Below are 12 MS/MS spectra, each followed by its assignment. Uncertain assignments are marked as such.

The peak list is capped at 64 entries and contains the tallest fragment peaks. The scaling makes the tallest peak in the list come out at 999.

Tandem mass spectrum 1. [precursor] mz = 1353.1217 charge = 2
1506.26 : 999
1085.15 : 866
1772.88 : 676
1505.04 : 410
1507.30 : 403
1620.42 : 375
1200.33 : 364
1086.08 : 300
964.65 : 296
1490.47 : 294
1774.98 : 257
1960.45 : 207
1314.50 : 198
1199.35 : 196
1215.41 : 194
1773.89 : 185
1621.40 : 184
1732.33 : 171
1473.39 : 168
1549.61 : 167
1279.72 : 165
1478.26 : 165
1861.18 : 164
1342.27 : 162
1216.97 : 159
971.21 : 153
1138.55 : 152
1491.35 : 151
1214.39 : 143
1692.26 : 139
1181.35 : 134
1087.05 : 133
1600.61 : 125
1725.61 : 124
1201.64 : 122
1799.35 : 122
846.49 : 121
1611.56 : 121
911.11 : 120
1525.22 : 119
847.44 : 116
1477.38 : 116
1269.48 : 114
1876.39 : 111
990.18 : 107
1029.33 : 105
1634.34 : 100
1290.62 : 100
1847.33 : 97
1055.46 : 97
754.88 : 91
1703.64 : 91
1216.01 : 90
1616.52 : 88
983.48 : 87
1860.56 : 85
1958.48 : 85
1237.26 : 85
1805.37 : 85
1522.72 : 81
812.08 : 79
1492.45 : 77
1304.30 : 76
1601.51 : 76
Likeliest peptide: unassigned

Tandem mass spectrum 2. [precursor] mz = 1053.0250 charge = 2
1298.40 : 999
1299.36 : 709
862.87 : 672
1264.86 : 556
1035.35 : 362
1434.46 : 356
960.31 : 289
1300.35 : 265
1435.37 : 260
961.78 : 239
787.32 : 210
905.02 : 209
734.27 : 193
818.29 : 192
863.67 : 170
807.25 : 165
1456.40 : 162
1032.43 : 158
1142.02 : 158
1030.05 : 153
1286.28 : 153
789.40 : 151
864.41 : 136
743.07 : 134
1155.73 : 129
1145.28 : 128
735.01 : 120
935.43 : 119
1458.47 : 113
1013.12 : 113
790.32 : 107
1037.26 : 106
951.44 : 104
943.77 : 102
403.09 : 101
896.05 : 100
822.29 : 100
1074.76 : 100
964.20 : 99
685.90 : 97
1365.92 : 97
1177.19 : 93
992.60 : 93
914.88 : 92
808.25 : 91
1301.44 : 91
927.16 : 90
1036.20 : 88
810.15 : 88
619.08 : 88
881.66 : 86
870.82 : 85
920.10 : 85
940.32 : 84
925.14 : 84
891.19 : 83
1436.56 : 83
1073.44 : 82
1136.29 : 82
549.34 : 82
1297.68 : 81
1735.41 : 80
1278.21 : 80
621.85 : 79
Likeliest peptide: SVAEDFGTPGAILLDSEVER
Confidence: 80%
Close rivals: something unlisted - 20%
Fragment matches:
  1298.40 y12
  1299.36 y12 iso1
  960.31 y8
  734.27 y6
  807.25 b8
  1032.43 b11
  789.40 b8-H2O
  1145.28 b12
  403.09 y3
  808.25 b8 iso1
  619.08 y5
  1073.44 y9

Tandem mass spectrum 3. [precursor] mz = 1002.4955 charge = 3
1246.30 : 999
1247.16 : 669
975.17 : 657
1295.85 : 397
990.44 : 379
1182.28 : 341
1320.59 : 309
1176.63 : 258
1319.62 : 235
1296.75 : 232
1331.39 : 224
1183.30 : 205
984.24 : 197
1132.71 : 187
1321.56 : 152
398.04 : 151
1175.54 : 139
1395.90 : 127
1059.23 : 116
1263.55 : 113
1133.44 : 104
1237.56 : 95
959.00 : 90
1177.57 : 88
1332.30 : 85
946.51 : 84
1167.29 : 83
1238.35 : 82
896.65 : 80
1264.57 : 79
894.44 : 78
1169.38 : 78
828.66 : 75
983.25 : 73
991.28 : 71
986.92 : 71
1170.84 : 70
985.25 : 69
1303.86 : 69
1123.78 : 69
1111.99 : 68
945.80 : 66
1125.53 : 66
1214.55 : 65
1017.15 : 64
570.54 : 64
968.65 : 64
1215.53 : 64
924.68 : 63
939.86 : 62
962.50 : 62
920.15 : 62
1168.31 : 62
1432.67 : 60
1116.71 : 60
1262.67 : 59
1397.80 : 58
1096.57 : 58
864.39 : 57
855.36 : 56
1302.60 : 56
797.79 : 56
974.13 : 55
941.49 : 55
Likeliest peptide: QSQAVQVM[Oxidation]AVIEILSSHASDEEYLGQR isolated at M+1
Confidence: 85%
Close rivals: something unlisted - 15%
Fragment matches:
  1246.30 y22^2
  1295.85 y23^2
  1182.28 y21^2
  1331.39 y24^2
  1132.71 y20^2
  398.04 b4-NH3
  1059.23 y19^2
  1237.56 y22-NH3^2 or y22-H2O^2
  1167.29 y10
  894.44 y7
  1168.31 y10 iso1
  1096.57 y9
  974.13 y17^2
  941.49 b9-H2O

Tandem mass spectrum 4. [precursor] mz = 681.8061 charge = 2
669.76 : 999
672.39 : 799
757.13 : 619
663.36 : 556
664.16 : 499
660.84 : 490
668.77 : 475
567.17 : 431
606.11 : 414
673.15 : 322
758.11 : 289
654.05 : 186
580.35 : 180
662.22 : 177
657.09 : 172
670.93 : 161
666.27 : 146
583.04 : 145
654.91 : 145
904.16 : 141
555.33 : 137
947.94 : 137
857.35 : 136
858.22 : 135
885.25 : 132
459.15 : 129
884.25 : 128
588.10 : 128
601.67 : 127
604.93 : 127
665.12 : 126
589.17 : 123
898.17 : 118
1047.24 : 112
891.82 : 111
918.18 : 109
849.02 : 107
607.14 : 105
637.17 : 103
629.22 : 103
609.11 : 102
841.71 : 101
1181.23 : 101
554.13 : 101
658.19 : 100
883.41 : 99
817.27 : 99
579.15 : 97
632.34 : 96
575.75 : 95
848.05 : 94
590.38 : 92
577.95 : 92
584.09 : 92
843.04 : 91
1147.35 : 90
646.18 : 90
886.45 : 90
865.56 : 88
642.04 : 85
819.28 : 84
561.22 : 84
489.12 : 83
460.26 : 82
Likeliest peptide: none found

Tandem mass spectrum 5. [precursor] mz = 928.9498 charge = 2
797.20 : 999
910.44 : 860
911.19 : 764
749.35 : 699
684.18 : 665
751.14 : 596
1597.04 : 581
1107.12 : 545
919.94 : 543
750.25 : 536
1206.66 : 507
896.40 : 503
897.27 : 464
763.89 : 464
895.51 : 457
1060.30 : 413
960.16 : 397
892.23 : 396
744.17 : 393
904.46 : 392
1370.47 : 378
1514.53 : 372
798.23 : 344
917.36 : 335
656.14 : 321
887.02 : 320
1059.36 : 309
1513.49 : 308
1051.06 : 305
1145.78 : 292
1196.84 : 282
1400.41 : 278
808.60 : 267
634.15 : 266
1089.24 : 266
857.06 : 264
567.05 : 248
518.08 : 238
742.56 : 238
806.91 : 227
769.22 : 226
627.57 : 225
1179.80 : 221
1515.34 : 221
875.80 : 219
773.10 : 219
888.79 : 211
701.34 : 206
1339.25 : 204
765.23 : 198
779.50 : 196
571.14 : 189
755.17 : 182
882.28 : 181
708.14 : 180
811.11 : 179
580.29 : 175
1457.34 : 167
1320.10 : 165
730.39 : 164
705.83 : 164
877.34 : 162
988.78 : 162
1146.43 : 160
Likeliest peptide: DQVGSYFYFPSTGFLK isolated at M+1
Confidence: 90%
Close rivals: none close
Fragment matches:
  797.20 b7
  749.35 y7
  1206.66 y10
  896.40 y8
  960.16 b8
  798.23 b7 iso1
  1059.36 y9
  1513.49 y13
  806.91 y14^2
  769.22 a7

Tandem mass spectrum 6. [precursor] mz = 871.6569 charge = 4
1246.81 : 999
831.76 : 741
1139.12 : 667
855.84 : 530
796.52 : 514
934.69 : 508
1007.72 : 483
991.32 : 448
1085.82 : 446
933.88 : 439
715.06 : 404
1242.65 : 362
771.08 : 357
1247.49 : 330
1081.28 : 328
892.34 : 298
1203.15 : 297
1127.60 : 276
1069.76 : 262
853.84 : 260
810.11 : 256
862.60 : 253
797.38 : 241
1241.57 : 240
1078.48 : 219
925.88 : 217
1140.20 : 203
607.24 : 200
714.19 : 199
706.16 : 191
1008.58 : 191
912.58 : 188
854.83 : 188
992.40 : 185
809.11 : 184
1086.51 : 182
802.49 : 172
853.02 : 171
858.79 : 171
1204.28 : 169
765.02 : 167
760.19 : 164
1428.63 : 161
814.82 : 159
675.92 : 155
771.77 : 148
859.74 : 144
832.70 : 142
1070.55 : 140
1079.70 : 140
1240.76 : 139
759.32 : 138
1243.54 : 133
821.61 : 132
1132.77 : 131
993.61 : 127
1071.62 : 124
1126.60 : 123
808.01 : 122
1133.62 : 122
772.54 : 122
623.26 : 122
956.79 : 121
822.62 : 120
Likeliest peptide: DIPHDEQGVSEDM[Oxidation]FQFLQAFFQLHPEYAK isolated at M+1
Confidence: 90%
Close rivals: none close
Fragment matches:
  1246.81 y20^2
  831.76 y20^3
  796.52 y13^2 or y19-H2O^3
  1007.72 y16^2 or y25^3
  991.32 b9
  1085.82 y27^3
  933.88 y15^2
  1081.28 y17^2
  892.34 b8
  1203.15 y19^2
  1078.48 b10
  607.24 y5
  992.40 b9 iso1
  809.11 b14^2
  675.92 y11^2

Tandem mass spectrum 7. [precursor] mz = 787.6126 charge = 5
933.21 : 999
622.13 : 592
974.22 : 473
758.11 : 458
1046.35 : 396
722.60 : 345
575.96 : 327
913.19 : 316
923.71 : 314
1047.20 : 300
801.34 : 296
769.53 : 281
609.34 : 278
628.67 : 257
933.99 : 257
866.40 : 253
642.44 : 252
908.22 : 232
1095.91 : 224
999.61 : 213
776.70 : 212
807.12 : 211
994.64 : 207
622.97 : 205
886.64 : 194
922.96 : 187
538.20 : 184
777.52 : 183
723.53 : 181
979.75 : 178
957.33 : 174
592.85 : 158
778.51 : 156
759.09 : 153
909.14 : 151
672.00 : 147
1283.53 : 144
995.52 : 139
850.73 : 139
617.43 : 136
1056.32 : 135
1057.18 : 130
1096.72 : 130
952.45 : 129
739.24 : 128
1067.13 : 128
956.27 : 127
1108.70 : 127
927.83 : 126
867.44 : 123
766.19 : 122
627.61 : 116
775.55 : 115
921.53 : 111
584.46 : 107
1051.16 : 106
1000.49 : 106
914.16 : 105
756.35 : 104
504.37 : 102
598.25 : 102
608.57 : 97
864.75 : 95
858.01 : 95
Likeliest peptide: QDFPILHQEVNGHNLVYLDNAATSQKPVSVLDTIR isolated at M+2
Confidence: 80%
Close rivals: something unlisted - 20%
Fragment matches:
  758.11 y14^2
  1046.35 y19^2
  722.60 y13^2
  908.22 y17^2
  1095.91 y20^2
  999.61 y9
  617.43 y5
  921.53 b16^2
  1000.49 y9 iso1
  504.37 y4

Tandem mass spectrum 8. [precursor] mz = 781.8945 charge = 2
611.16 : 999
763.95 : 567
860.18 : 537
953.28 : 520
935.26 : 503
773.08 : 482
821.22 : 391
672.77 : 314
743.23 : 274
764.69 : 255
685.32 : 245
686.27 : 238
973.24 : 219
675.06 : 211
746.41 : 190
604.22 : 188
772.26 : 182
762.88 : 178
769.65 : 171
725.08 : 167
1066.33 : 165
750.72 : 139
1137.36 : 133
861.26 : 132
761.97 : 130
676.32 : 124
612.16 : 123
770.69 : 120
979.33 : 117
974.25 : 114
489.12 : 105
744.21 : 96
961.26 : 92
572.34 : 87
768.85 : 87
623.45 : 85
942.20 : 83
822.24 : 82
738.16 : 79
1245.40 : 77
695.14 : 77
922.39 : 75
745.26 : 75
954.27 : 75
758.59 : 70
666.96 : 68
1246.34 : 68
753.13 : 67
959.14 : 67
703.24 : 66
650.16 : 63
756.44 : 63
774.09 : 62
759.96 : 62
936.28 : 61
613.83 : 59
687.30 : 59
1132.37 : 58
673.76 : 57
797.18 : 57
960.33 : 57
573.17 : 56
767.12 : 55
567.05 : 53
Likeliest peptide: AFVGNTIGQAN[Deamidated]GVADK
Confidence: 90%
Close rivals: none close
Precursor mass error: +0.5 ppm
Fragment matches:
  860.18 y9
  773.08 p-H2O^2
  672.77 y14^2
  743.23 b8-NH3
  685.32 b7-H2O
  973.24 y10
  675.06 y7
  746.41 y15^2
  604.22 y6
  861.26 y9 iso1
  974.25 y10 iso1
  489.12 y5 or b5
  744.21 b8-NH3 iso1
  623.45 y13^2
  942.20 b10-NH3
  1245.40 y13
  1246.34 y13 iso1
  959.14 b10
  703.24 b7

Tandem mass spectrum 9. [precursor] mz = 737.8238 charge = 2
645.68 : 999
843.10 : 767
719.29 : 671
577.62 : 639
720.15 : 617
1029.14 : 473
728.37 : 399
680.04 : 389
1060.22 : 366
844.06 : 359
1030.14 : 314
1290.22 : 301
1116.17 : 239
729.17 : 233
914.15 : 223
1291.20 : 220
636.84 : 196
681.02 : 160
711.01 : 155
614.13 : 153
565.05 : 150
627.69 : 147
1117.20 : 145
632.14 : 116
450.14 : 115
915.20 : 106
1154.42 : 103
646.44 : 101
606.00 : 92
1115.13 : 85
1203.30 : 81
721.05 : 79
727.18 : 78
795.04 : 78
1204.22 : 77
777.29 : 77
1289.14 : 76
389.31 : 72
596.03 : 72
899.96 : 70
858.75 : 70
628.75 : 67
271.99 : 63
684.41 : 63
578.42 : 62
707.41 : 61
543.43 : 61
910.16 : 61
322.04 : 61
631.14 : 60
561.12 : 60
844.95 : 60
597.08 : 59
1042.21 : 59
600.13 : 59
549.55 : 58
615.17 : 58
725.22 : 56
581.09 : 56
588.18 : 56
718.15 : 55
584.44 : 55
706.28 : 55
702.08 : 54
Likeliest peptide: AISSSN[Deamidated]AYDDQFR
Confidence: 98%
Close rivals: none close
Precursor mass error: -2.8 ppm
Fragment matches:
  645.68 y11^2
  843.10 y6
  1029.14 y8
  728.37 p-H2O^2
  680.04 y5
  844.06 y6 iso1
  1030.14 y8 iso1
  1290.22 y11
  1116.17 y9
  914.15 y7
  1291.20 y11 iso1
  681.02 y5 iso1
  614.13 b7-H2O
  565.05 y4
  1117.20 y9 iso1
  632.14 b7
  450.14 y3
  915.20 y7 iso1
  1203.30 y10
  795.04 b8
  1204.22 y10 iso1
  271.99 b3
  910.16 b9
  322.04 y2
  561.12 b6
  702.08 y12^2

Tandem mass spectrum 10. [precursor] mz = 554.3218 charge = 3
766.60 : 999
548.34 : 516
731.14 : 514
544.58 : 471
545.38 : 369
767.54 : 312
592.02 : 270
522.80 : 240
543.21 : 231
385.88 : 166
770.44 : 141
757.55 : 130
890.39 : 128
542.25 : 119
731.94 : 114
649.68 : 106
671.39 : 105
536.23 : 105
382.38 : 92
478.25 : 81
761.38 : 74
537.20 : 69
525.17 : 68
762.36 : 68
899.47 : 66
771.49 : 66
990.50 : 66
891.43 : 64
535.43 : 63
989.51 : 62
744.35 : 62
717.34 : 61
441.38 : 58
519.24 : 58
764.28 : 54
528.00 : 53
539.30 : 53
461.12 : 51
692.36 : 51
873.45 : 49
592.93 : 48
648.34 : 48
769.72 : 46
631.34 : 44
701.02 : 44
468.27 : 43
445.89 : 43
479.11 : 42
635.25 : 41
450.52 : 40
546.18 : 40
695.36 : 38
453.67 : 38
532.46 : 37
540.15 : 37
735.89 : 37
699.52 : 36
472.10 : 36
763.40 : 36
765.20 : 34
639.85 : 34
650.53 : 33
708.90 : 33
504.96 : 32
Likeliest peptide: KAYDLGLEVKPWIK isolated at M+1
Confidence: 99%
Close rivals: none close
Fragment matches:
  766.60 y13^2
  731.14 y12^2
  592.02 y10^2
  543.21 y4
  385.88 y6^2
  770.44 y6
  757.55 b13^2 or y13-H2O^2
  890.39 b8
  649.68 y11^2
  671.39 y5
  478.25 b4
  761.38 b7
  899.47 y7
  771.49 y6 iso1
  891.43 b8 iso1
  989.51 b9
  461.12 b4-NH3
  648.34 b6

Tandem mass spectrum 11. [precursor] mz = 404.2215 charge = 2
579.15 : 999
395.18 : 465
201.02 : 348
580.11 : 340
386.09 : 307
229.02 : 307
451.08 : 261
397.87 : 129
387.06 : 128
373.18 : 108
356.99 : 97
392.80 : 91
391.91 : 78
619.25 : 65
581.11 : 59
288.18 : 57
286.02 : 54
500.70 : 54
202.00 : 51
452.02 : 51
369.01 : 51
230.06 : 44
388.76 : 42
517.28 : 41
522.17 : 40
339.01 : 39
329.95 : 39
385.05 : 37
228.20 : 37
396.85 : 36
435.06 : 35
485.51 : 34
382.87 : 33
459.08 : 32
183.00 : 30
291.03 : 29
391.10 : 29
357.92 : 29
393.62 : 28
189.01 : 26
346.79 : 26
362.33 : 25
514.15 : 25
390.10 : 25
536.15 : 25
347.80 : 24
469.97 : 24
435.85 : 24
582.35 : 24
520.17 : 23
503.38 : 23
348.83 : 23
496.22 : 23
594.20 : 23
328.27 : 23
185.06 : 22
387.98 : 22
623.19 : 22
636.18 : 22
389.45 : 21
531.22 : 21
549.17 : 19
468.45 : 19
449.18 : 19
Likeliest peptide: no reliable match

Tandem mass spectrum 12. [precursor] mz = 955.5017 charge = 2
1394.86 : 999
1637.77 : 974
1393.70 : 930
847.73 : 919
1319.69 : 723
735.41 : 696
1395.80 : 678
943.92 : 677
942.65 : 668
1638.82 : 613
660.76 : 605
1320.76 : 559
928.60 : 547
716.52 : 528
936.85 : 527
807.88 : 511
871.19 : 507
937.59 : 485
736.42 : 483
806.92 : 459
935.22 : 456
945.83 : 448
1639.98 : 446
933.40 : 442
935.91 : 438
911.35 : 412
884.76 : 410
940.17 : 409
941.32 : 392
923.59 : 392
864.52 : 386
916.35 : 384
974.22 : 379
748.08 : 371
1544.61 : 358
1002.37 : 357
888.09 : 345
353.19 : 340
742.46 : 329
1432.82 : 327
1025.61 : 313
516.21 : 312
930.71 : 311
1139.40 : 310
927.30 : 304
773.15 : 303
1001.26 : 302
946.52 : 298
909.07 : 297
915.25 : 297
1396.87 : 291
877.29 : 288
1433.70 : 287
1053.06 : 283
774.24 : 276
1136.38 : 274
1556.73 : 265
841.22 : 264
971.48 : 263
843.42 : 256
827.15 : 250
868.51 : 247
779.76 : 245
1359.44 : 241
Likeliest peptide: SQHYPNILITAGLNDPR isolated at M+1
Confidence: 75%
Close rivals: something unlisted - 25%
Fragment matches:
  1394.86 y13 iso1
  1637.77 b15
  1393.70 y13
  847.73 y15^2
  1638.82 b15 iso1
  945.83 p-H2O^2
  353.19 b3
  742.46 y7
  516.21 b4
  1556.73 y14
  843.42 y8

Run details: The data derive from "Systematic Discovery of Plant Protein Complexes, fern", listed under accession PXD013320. Origin (species): Ceratopteris richardii. For digestion, trypsin was used. The measurements were made on Orbitrap Fusion. Fragment masses are of low resolution, good to about 0.5 m/z.